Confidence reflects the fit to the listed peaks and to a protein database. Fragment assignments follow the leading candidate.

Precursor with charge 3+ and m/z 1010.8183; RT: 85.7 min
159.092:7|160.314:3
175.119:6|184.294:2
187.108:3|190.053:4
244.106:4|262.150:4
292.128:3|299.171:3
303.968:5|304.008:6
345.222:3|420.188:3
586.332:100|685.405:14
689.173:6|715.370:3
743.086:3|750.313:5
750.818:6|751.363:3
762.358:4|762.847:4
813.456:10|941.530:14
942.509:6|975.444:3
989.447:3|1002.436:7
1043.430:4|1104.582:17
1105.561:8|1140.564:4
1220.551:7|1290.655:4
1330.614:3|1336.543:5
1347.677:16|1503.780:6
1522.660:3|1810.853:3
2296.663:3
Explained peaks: {"y6": 586.332, "y10": 1104.582, "y12": 1347.677, "y7": 685.405, "y9": 941.530, "y8": 813.456, "imm(W)": 159.092, "b12": 1220.551, "y1": 175.119, "y14": 1503.780, "y11": 1290.655, "int. GW": 244.106, "y17": 1810.853, "int. YQ": 292.128, "b2": 187.108, "y13-NH3(2+)": 715.370, "y3": 345.222, "int. YQQ": 420.188}
Best hit: VSITC(cam)SGSSNNIGSYGVGWYQQVPGSGLR
Probability: 90%
Mods: carbamidomethylation on C5
Elemental formula: C130H200N38O44S
Monoisotopic mass: 3029.4301 Da
Matched intensity: 68%
Backbone bonds with an ion: 12 of 28
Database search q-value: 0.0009
Observed mass: 3029.433 Da
Residues whose order the peaks leave open: V1-S2, I3-I12, G13-Y15, G16-V17, P24-S26, G27-L28

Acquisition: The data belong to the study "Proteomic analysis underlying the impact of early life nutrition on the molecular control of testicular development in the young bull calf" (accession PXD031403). The sample comes from Bos taurus. The sample: material: testes parenchyma. Protein cleavage by trypsin. MS2 spectra: HCD, acquired on Q Exactive.